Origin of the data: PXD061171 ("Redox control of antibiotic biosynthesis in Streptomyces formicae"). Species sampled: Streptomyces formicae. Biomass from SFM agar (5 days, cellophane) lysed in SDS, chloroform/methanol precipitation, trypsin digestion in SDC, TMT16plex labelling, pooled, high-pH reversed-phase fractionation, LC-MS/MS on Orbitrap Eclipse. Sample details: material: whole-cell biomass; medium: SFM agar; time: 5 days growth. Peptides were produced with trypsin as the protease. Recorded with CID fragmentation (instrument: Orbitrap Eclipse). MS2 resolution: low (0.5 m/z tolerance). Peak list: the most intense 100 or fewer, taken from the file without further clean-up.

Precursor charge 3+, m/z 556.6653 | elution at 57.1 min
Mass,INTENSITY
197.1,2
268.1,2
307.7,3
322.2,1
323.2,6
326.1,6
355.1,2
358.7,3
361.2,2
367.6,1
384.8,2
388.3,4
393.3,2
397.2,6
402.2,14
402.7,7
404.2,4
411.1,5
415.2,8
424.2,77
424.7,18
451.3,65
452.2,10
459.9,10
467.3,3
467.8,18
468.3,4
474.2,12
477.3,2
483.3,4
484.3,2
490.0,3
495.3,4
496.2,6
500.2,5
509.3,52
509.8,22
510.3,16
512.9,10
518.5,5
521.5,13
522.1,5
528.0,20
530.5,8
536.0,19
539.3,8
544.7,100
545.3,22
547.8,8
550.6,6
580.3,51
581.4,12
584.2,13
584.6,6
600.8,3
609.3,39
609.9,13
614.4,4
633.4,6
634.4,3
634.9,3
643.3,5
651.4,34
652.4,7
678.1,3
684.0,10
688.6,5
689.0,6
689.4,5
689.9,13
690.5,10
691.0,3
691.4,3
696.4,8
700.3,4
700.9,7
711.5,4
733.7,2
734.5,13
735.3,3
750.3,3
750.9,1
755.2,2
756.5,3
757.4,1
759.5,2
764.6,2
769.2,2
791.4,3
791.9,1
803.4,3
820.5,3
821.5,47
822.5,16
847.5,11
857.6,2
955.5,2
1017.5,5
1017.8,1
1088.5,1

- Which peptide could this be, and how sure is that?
  (+304.21)-SQLTSPVAEK(+304.21) [99%]

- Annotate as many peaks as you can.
  451.3 y1, 580.3 y2, 651.4 y3, 847.5 y5, 424.2 y5^2, 467.8 y6^2, 518.5 y7^2, 734.5 b4, 821.5 b5, 459.9 b6^2, 509.3 b7^2, 544.7 b8^2, 609.3 b9^2, 803.4 b5-H2O, 402.2 b5-H2O^2, 536.0 b8-H2O^2, 452.2 y1 M+1, 581.4 y2 M+1, 652.4 y3 M+1, 735.3 b4 M+1, 822.5 b5 M+1

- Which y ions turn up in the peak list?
  y1, y2, y3, y5, y6 and y7.

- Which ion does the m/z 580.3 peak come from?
  m/z 580.3 represents y2, namely the last 2 residues (EK), charge 1+.

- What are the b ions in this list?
  b4, b5, b6, b7, b8 and b9.